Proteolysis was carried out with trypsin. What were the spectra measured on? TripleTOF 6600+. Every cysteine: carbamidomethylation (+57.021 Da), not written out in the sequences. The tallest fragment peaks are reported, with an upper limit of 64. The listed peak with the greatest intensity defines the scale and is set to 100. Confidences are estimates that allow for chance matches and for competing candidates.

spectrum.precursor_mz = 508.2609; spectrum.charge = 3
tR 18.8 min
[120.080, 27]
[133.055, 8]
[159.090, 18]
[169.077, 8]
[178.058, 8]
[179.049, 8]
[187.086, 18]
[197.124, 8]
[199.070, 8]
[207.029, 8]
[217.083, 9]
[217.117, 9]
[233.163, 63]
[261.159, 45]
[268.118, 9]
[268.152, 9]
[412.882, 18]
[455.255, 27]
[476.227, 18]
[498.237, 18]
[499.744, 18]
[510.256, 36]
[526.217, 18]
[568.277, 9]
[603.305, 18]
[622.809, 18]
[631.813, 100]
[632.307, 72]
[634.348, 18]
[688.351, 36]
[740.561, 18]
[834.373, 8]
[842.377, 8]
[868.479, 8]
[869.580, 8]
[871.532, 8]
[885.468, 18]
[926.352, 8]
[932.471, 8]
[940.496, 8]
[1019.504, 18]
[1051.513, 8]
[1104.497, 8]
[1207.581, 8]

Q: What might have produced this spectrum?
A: FLGWSENSAEVKR (0.99)

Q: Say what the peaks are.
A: 932.471 is y8 | 1019.504 is y9 | 510.256 is y9²⁺ | 603.305 is y10²⁺ | 631.813 is y11²⁺ | 688.351 is y12²⁺ | 261.159 is b2 | 834.373 is b7 | 622.809 is y11-H2O²⁺ | 233.163 is a2 | 120.080 is immonium F | 159.090 is immonium W

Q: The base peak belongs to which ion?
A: Peak m/z 631.813 -> y11²⁺: the last 11 residues (GWSENSAEVKR), charge 2+.

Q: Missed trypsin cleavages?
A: Yes, 1; the enzyme did not cut after K12.

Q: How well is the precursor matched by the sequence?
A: The calculated value is m/z 508.2598, and the resulting error is +2.2 ppm.